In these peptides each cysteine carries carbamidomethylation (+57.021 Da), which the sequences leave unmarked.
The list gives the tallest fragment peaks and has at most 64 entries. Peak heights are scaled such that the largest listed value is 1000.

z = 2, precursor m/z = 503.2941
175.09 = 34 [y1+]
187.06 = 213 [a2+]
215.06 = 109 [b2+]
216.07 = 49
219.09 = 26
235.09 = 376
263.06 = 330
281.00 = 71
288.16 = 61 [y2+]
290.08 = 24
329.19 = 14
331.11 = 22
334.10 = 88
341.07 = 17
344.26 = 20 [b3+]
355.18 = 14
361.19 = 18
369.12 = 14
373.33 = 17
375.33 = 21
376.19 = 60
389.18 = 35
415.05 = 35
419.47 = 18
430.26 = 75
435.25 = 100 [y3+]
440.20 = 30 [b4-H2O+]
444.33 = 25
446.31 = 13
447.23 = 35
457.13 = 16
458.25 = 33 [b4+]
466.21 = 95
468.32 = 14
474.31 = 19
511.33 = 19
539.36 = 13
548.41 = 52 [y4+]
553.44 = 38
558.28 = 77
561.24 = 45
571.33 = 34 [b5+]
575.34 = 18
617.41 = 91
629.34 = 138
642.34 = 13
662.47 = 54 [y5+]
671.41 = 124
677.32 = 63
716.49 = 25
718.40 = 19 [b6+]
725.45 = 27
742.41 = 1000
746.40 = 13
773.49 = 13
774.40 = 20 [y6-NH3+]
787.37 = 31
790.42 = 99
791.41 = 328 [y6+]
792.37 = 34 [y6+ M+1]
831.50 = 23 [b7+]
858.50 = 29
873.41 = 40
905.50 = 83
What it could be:
  TIENLFLR [0.98]
Mass error: +8.1 ppm
Explained intensity: 25%
Backbone bonds with an ion: 6 of 7
Protein match: Small nuclear ribonucleoprotein Sm D2 (CGC20_9760, A0A3S7X782)
Position in protein: 85-92
Organism: Leishmania donovani
Measured neutral mass: 1004.574 Da
Residues the ladder does not order: T1-I2

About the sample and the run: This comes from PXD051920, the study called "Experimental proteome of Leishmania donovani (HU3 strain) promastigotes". The analysed material came from Leishmania donovani. The sample: strain: HU3; material: promastigote cells; time: mid-logarithmic growth phase; medium: RPMI with 10% fetal bovine serum and hemin. Digestion enzyme: trypsin. Mass spectrometer: LTQ Orbitrap Velos. Fragment masses are of low resolution, good to about 0.5 m/z.